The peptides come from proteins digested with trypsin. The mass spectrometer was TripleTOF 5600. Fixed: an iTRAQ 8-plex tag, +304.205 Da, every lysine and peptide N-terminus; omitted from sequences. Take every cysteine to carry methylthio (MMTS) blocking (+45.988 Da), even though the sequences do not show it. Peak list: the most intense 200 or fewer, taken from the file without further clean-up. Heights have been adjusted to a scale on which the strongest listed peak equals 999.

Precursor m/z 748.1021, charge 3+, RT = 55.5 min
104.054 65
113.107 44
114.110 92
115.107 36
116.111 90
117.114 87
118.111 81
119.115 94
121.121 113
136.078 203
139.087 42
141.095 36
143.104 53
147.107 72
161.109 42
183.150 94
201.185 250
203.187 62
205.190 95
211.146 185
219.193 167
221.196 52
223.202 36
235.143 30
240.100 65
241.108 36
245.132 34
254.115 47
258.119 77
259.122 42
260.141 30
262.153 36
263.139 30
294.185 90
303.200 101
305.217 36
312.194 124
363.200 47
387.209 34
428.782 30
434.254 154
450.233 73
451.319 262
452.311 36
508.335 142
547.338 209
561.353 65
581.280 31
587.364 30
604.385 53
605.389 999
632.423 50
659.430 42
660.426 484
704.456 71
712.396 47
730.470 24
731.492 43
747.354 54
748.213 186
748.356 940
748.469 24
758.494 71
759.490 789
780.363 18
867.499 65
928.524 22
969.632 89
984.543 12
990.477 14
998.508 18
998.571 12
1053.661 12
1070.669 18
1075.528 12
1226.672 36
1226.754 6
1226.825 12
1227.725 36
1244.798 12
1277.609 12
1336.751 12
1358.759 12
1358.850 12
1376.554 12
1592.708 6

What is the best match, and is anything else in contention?
ELLVPLTSSMYVPGK 99%

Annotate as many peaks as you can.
[(104.054, "imm. M"), (113.107, "reporter ion"), (114.110, "reporter ion"), (115.107, "reporter ion"), (116.111, "reporter ion"), (117.114, "reporter ion"), (118.111, "reporter ion"), (119.115, "reporter ion"), (121.121, "reporter ion"), (136.078, "imm. Y"), (235.143, "int YV-CO"), (263.139, "int YV"), (303.200, "y3²⁺"), (434.254, "b1"), (451.319, "y1"), (508.335, "y2"), (547.338, "b2"), (605.389, "y3"), (632.423, "a3"), (660.426, "b3"), (704.456, "y4"), (731.492, "a4"), (759.490, "b4"), (969.632, "b6"), (998.571, "y6"), (1070.669, "b7")]

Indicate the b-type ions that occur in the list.
b1, b2, b3, b4, b6 and b7.

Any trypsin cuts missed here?
None present.

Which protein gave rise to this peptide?
Prefoldin subunit 5 (PFDN5, Q99471), residues 61 to 75.